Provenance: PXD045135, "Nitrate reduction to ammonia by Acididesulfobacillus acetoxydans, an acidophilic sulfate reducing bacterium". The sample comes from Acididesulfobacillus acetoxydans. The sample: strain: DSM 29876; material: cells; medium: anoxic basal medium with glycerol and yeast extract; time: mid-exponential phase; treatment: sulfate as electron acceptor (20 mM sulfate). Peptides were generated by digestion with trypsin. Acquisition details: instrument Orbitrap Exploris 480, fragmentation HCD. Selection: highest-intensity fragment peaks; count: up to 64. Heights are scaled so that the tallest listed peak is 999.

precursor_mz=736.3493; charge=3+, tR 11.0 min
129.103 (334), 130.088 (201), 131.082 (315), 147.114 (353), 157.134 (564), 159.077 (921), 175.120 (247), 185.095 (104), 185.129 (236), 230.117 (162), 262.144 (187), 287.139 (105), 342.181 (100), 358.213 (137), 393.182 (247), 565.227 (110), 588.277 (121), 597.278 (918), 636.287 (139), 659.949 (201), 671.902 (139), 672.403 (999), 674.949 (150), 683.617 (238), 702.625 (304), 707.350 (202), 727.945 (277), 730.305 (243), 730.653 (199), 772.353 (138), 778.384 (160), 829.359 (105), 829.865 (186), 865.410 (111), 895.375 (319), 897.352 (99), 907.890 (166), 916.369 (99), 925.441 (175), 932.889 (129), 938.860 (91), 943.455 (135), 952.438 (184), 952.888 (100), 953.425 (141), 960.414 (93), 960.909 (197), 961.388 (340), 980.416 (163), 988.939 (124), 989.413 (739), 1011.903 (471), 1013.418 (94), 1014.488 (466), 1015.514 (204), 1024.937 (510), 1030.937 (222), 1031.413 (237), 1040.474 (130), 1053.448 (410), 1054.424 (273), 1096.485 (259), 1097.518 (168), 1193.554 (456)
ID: SKAAPEGQSSAPGSSSAAESWSK (confidence 0.90)
Chemical formula: C91H143N27O37; Monoisotopic mass: 2206.0138 Da; Error: +5.5 ppm; Explained intensity: 27%; Bond coverage: 9 of 22; From protein: Peptidase S1C (DEACI_2844, A0A8S0WZU4); Protein positions: 151-173; Precursor neutral mass: 2206.026 Da
Explained peaks:
129.103: y(1)-H2O
130.088: y(1)-NH3
147.114: y(1)
230.117: SAA internal
358.213: b(4)
588.277: y(12)-H2O^2
597.278: y(12)^2
707.350: y(6)
778.384: y(7)
865.410: y(8)
925.441: b(10)-H2O
943.455: b(10)
952.438: y(9)
1014.488: b(11)
1096.485: y(11)
1193.554: y(12)